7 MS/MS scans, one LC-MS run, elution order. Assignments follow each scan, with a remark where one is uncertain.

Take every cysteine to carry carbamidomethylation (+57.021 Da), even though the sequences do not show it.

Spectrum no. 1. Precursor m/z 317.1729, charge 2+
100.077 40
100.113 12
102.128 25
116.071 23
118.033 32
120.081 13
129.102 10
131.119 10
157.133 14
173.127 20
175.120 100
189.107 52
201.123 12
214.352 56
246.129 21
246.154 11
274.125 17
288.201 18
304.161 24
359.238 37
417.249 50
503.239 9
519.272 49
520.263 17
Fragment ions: none made
Best candidate: unidentified

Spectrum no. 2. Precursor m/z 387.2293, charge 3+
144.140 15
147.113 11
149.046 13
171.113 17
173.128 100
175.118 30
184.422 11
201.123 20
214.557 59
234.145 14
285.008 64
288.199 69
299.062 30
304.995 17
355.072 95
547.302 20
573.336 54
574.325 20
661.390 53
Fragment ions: none made
Best candidate: unassigned

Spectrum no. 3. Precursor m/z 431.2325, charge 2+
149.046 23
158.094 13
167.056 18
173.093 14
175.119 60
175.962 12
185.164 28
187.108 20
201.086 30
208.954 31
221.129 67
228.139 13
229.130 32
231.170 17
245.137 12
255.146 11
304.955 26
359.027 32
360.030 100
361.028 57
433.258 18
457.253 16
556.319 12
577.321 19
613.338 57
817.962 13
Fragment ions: y1 at 175.12 | y4 at 457.25 | y4^2 at 229.13 | y5 at 556.32 | y6 at 613.34 | y1-17 at 158.09 | y2-17 at 255.15 | a2 at 221.13
Best candidate: TFGVANPR (probable, 85%)
Molecular formula: C38H60N12O11

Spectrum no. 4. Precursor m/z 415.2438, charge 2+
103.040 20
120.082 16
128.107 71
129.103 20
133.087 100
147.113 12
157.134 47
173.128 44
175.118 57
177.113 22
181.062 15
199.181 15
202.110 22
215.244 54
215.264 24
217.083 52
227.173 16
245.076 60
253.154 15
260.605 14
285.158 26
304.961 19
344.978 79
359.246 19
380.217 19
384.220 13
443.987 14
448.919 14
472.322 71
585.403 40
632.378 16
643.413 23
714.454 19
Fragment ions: y1 at 175.12 | y3 at 359.25 | y4 at 472.32 | y5 at 585.40 | y6 at 714.45 | b2 at 245.08 | a2 at 217.08
Best candidate: DEILIAR (probable, 90%)
Molecular formula: C36H64N10O12
Source protein: Probable monoacyl phosphatidylinositol tetramannoside-binding protein LpqW (lpqW, P9WGU7)
Location: 235-241
Species: Mycobacterium tuberculosis

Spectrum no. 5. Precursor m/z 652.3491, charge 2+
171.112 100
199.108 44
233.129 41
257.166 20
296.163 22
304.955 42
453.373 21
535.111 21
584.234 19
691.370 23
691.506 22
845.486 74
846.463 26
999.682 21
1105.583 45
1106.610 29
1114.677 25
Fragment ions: y8 at 845.49 | y10 at 1105.58 | b2 at 199.11 | b3 at 296.16 | a2 at 171.11
Best candidate: TPPYPTATSIQK (likely, 65%)

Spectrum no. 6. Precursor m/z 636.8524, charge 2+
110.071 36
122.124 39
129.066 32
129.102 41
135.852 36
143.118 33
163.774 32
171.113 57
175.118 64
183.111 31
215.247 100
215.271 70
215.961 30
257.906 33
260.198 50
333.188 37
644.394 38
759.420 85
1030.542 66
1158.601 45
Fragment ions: none made
Best candidate: unknown

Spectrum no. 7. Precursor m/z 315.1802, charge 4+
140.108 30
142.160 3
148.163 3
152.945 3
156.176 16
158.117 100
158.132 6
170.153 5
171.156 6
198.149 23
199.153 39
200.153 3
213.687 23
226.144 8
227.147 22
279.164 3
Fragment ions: none made
Best candidate: none found

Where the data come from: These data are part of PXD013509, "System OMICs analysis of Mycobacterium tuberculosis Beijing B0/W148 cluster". Organism of origin: Mycobacterium tuberculosis. Proteogenomic and multi-omics characterisation of Mycobacterium tuberculosis strain RUS_B0, a representative of the Beijing B0/W148 cluster, compared with reference strain H37Rv. Label-free proteomics of cultured cells was combined with genome and RNA-seq data to find expression differences, correct gene start sites and identify new genes; the H37Rv proteome came from a separate dataset. Protein digestion was performed with trypsin. The data come from Q Exactive.